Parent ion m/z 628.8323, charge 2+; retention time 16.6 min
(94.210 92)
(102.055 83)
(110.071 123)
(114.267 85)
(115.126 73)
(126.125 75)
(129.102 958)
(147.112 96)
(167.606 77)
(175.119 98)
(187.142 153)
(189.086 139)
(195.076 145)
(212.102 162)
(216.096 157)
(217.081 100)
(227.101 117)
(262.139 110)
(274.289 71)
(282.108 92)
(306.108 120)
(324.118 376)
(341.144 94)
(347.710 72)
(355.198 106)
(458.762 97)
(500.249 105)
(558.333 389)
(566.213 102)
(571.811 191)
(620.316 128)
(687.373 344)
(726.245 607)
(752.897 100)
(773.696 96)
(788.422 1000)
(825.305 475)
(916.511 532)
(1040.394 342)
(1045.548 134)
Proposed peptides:
- NPEKTEAAIQR - 0.99
Monoisotopic mass: 1255.6521 Da
Mass error: -1.6 ppm
Share of listed intensity explained: 47%
Bond coverage: 7 of 10
Source protein: LRRC16 (MEDL_34273, A0A8S3SGV3)
Protein positions: 542-552
Neutral mass: 1255.650 Da
Order taken from the database: A7-Q10
Identified fragments: 102.055 [immonium E]; 175.119 [y1]; 195.076 [b2-NH3]; 212.102 [b2]; 227.101 [internal PE]; 324.118 [b3-NH3]; 341.144 [b3]; 355.198 [internal PEK]; 458.762 [y8 2+]; 558.333 [y5]; 571.811 [y10 2+]; 620.316 [parent-NH3 2+]; 687.373 [y6]; 788.422 [y7]; 916.511 [y8]; 1045.548 [y9]

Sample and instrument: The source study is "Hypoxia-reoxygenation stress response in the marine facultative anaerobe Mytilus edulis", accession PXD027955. Species of origin: Mytilus edulis. Recorded for this sample: material: digestive gland mitochondria; extract: phosphoprotein enrichment; treatment: normoxic control. The digest was prepared with trypsin. The data come from Q Exactive.